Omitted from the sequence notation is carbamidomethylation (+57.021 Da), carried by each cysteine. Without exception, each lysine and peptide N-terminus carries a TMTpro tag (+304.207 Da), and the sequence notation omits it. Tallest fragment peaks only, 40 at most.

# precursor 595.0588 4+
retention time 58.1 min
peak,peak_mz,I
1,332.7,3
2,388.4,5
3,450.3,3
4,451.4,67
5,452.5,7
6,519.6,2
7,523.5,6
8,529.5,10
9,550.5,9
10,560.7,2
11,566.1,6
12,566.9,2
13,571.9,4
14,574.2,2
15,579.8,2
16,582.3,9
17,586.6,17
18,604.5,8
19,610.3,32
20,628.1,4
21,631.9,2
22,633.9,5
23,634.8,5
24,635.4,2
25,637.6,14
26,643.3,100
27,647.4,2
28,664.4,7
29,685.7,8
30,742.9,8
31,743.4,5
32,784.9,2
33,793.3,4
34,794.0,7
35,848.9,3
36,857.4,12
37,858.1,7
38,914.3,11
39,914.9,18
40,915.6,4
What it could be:
1) IYSHMTCATDTQNVK 0.99
PTMs: only the fixed ones
Formula: C89[13C]14H167N23[15N]4O32S2
Theoretical neutral mass: 2376.2063 Da
Matched intensity: 32%
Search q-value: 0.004
Neutral mass: 2376.206 Da
Peptide ends: one end was not made by the enzyme
Peak assignments: 451.4 y1+ | 550.5 y2+ | 664.4 y3+ | 685.7 b9++ | 742.9 b10++ | 857.4 b12++ | 914.9 b13++ | 452.5 y1+ M+1

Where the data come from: Sample: Mus musculus. Experimental condition: material: retina; mixed conditions: nine mouse strains at 4, 12 and 18 months, both sexes, plus pooled carrier channel. The digest was prepared with trypsin. Acquired on Orbitrap Eclipse with CID. Expect fragment mass errors of up to 0.5 m/z.